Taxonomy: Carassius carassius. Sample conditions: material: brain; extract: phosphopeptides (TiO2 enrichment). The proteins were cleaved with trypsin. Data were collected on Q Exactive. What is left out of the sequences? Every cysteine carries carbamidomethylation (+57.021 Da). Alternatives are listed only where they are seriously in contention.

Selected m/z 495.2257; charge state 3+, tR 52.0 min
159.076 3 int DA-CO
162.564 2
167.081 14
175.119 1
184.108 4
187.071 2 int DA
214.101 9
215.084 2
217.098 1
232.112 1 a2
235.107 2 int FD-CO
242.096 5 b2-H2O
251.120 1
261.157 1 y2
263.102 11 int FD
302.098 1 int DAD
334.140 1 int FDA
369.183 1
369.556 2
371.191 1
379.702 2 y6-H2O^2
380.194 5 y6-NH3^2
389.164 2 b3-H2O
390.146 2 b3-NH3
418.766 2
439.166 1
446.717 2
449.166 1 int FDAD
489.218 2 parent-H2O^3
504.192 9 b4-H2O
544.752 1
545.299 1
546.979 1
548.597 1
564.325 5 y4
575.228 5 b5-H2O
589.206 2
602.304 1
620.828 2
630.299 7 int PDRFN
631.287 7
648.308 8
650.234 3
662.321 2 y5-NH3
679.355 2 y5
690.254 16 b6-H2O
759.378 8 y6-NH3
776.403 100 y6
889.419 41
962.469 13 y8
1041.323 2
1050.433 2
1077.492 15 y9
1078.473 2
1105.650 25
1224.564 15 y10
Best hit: QMFDADPDRFNK (99%)
Modified residues: none; Matched intensity: 63%; Cleavages seen: 7 of 11; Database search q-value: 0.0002; From protein: Glucose-6-phosphate isomerase (LOC113067210, A0A6P6MG14); Observed mass: 1482.655 Da; Order taken from the database: Q1-M2, A5-D6, R9-F10, N11-K12